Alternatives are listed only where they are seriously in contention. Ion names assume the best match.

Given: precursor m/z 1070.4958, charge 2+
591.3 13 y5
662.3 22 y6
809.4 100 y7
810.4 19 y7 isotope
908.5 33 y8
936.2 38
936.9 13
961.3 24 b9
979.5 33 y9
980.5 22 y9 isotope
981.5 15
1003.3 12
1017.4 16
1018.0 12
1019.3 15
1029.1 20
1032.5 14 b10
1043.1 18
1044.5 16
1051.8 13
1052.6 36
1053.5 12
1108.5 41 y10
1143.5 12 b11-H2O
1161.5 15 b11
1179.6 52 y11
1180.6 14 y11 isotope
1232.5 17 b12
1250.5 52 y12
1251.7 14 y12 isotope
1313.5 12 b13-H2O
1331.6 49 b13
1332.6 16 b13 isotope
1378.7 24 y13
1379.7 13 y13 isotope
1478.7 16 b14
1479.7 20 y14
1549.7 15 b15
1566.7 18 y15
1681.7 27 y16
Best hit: ANC[Carbamidomethyl]IDSTQAAEAVFASEVEK (secure)
Modified residues: carbamidomethylation on C3
Calculated mass: 2138.9790 Da
Explained intensity: 75%
Residues the ladder does not order: A1-I4, S16-K20

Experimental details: Enzyme used for proteolysis: trypsin. The fragmentation method was CID. Fragments were measured at unit resolution, so match them within 0.5 m/z.